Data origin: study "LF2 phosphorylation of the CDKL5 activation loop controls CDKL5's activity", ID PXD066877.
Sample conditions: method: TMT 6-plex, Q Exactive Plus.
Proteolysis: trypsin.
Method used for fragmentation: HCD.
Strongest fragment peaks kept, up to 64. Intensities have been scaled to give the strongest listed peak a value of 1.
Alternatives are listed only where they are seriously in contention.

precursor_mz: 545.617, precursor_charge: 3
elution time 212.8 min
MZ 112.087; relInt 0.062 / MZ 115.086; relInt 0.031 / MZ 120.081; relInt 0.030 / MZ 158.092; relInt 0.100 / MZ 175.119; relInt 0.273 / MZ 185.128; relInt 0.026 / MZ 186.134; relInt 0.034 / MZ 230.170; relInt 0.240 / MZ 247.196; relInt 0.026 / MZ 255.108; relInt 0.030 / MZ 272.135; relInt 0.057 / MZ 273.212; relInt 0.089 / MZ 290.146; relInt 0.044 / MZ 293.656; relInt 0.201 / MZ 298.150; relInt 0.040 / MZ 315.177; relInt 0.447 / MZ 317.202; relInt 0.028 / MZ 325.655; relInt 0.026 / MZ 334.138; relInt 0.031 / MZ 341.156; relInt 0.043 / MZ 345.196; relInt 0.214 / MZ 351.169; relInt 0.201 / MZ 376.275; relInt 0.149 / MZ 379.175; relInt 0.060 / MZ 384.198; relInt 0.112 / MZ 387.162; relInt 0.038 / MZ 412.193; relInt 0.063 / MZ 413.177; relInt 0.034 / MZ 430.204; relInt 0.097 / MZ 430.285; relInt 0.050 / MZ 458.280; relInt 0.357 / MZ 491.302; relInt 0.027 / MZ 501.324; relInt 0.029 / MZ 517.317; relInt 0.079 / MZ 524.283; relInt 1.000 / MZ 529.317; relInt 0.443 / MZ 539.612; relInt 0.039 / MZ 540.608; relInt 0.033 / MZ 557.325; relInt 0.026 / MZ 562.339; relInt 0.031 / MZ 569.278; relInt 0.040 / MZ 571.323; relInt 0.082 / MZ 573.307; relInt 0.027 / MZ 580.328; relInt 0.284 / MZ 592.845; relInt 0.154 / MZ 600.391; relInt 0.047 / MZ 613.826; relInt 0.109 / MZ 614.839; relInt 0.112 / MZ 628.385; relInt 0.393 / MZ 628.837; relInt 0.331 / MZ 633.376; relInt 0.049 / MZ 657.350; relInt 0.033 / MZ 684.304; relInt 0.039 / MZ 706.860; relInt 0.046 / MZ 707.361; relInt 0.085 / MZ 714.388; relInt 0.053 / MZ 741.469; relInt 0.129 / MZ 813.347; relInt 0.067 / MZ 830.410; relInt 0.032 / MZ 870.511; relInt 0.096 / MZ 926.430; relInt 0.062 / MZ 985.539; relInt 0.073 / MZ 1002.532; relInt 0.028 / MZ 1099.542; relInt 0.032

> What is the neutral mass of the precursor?
Multiplying (m/z − 1.00728) by 3 gives a neutral mass of 1633.829 Da.

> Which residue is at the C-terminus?
Arginine [R].

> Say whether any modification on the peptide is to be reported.
Yes, the peptide carries a TMT 6/10/11-plex tag on the N-terminus, deamidation on N9 and oxidation on M11.

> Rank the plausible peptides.
[TMT6plex]-DIAVLEDRN[Deamidated]GM[Oxidation]R
Chance of being right: 0.99

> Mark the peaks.
175.119: y1 +R, 379.175: y3 +GM[Oxidation], 325.655: y5^2+ +RN[Deamidated], 345.196: b1 +[TMT6plex]-D, 458.280: b2 +I, 529.317: b3 +A, 628.385: b4 +V, 741.469: b5 +L, 870.511: b6 +E, 985.539: b7 +D, 571.323: b8^2+ +R, 628.837: b9^2+ +N[Deamidated], 657.350: b10^2+ +G, 158.092: y1-NH3, 315.177: y3-CH4SO, 430.204: y4-CH4SO, 293.656: y5-CH4SO^2+, 317.202: a1, 430.285: a2, 501.324: a3, 600.391: a4, 524.283: precursor-CH4SO^3+, 539.612: precursor-H2O^3+, 387.162: DRN[Deamidated] internal, 112.087: Imm-R-NH3, 230.170: intact tag